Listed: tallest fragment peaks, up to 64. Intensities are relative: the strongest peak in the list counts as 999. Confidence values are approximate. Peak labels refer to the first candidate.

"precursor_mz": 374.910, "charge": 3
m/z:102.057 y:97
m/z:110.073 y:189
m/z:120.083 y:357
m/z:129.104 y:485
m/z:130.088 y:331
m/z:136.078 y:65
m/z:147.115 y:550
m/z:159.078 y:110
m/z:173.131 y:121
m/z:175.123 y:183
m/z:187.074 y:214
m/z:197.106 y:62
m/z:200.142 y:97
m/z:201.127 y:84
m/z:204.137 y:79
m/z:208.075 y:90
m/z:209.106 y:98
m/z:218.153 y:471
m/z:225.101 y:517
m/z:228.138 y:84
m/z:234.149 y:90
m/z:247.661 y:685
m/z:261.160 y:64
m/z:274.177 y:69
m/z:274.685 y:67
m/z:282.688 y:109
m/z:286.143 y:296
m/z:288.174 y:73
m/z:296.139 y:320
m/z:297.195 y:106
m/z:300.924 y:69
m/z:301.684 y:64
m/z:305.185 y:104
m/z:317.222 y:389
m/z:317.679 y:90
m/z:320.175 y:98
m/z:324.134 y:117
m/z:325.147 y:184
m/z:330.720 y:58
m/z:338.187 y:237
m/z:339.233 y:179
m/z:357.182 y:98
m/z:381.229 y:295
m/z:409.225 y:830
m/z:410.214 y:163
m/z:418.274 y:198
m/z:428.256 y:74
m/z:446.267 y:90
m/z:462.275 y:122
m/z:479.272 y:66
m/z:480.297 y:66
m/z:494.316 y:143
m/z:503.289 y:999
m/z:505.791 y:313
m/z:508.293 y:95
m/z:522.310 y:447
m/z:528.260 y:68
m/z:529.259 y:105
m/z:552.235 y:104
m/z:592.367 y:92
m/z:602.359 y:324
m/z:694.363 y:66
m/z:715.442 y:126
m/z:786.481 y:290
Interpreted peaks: 147.12 = y(1) +K, 234.15 = y(2) +S, 305.19 = y(3) +A, 418.27 = y(4) +I, 479.27 = b(4), 592.37 = b(5) +L, 129.10 = y(1)-H2O, 130.09 = y(1)-NH3, 201.13 = y(4)-NH3^2, 288.17 = b(5)-NH3^2, 480.30 = b(9)-NH3^2, 110.07 = imm H
Candidates, best first: {"HKVNLIIASK": 0.90}
Monoisotopic mass: 1121.6921 Da; Share of listed intensity explained: 18%; Bond coverage: 6 of 9; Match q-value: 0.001; Residues the ladder does not order: H1-N4
Apparently also in the isolation window: ISHAIVGEVAK/3 at m/z 375.22, with 218.15 = y(2), 317.22 = y(3), 338.19 = b(3), 409.23 = b(4), 446.27 = y(4), 503.29 = y(5), 522.31 = b(5), 602.36 = y(6), 715.44 = y(7), 786.48 = y(8)

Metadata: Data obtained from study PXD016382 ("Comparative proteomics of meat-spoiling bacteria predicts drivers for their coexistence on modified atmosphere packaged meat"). Conditions of this sample: material: bacterial cells; medium: meat simulation medium; time: exponential growth phase. Digestion enzyme: trypsin. The mass spectrometer used was Q Exactive HF-X, with HCD as the fragmentation method.